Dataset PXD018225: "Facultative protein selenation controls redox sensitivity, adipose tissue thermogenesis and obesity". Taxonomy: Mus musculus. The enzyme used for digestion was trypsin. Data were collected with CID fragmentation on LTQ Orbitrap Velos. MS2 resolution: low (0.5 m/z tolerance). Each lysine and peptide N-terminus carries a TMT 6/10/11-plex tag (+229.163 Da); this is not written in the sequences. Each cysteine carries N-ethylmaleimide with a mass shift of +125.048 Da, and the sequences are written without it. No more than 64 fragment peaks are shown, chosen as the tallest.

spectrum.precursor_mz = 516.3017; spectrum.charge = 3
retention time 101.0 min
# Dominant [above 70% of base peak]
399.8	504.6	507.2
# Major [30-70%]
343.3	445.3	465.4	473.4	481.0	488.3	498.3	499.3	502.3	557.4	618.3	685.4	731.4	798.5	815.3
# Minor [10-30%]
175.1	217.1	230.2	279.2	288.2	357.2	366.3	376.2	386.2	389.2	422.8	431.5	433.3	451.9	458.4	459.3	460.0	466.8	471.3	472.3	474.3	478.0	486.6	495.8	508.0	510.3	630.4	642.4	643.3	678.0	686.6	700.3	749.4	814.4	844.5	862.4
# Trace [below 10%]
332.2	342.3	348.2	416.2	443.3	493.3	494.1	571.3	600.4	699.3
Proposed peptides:
* DLVQLMTQTLR: confident, 99%
Modified residues: only the fixed ones; Formula: C64[13C]4H120N17[15N]O20S; Precursor error: +5.2 ppm; Cleavages seen: 8 of 10; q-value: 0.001; Protein match: Serine/threonine-protein kinase Nek4 (Nek4, Q9Z1J2); Taxon: Mus musculus; Observed mass: 1545.883 Da; Order taken from the database: D1-L2, T7-Q8
What each peak is:
175.1,y1
288.2,y2
389.2,y3
618.3,y5
749.4,y6
862.4,y7
495.8,y8^2
458.4,b2
557.4,b3
685.4,b4
798.5,b5
399.8,b5^2
465.4,b6^2
630.4,b9^2
686.6,b4 iso1